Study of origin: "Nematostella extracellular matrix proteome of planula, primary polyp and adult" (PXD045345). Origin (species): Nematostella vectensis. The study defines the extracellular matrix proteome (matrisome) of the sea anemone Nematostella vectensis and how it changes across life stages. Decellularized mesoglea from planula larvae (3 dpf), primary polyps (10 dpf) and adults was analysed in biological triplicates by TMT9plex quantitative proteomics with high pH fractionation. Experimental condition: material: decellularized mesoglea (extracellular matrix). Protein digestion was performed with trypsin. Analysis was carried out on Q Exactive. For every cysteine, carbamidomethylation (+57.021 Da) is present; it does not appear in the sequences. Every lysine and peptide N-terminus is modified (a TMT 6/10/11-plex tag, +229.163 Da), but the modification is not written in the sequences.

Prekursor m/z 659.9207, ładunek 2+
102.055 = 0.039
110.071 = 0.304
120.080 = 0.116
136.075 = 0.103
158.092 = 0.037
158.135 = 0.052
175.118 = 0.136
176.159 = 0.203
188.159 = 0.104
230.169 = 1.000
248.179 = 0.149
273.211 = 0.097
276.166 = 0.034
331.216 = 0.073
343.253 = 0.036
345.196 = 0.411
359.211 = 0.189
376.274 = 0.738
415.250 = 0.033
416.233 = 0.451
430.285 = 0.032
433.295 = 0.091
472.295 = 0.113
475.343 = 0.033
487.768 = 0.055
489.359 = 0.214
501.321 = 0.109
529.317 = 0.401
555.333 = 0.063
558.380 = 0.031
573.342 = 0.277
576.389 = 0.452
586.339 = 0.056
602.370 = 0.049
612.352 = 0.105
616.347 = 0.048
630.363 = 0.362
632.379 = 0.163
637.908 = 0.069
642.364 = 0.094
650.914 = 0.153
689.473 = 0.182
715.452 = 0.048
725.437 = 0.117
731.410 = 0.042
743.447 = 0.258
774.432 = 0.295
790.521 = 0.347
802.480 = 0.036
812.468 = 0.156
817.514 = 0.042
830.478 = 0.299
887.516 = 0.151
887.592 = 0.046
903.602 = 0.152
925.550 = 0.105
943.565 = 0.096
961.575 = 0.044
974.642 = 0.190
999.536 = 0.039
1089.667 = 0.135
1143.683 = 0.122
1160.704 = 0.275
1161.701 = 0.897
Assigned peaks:
* 376.274 = y1 +K
* 489.359 = y2 +I
* 576.389 = y3 +S
* 689.473 = y4 +L
* 790.521 = y5 +T
* 903.602 = y6 +L
* 974.642 = y7 +A
* 345.196 = b1 +D
* 416.233 = b2 +A
* 529.317 = b3 +L
* 630.363 = b4 +T
* 743.447 = b5 +L
* 830.478 = b6 +S
* 943.565 = b7 +I
* 558.380 = y3-H2O
* 612.352 = b4-H2O
* 725.437 = b5-H2O
* 812.468 = b6-H2O
* 925.550 = b7-H2O
* 501.321 = a3
* 602.370 = a4
* 715.452 = a5
* 802.480 = a6
* 650.914 = precursor-H2O(2+)
* 415.250 = internal LTLS
* 230.169 = whole tag
Ranking:
1. DALTLSIK	almost certain
Modifications: only the fixed ones; Calculated monoisotopic mass: 1317.8273 Da; Share of listed intensity explained: 57%; Cleavages seen: 7 of 7; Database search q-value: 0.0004; Source protein: Proteasome subunit alpha type-4 (NEMVEDRAFT_v1g148426, A7T700); Protein's organism: Nematostella vectensis